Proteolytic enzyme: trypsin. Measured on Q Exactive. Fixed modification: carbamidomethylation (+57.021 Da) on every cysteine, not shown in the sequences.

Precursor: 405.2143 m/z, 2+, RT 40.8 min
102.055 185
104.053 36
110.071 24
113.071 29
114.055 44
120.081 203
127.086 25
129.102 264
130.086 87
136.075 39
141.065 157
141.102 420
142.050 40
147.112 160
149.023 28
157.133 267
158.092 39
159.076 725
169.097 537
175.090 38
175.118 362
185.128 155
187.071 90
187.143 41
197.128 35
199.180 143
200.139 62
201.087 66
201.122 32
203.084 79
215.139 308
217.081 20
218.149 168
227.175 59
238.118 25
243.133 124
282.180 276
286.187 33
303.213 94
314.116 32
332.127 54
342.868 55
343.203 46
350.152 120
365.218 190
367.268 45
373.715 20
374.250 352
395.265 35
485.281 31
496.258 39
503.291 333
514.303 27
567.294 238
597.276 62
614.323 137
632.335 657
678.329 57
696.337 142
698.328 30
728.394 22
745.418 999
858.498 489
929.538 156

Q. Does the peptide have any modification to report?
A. No, there is none to report.

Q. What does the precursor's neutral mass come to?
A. 808.414 Da, calculated as (m/z − 1.00728) × 2.

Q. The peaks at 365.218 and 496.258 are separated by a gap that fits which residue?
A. The separation is 131.040, consistent with methionine (M) at residue mass 131.040.

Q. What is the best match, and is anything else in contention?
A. LEAMFAK - 0.99

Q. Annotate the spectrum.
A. 102.06 [immonium E]; 104.05 [immonium M]; 120.08 [immonium F]; 129.10 [y1-H2O+]; 130.09 [y1-NH3+]; 147.11 [y1+]; 200.14 [y2-H2O+]; 201.12 [y2-NH3+]; 215.14 [a2+]; 218.15 [y2+]; 243.13 [b2+]; 365.22 [y3+]; 496.26 [y4+]; 567.29 [y5+]; 678.33 [y6-H2O+]; 696.34 [y6+]
Likely co-fragmented peptide: DAPALLEEAKR/3 at m/z 404.89, with 175.12 [y1+]; 187.07 [b2+]; 303.21 [y2+]; 374.25 [y3+]; 503.29 [y4+]; 632.34 [y5+]; 745.42 [y6+]; 858.50 [y7+]; 929.54 [y8+]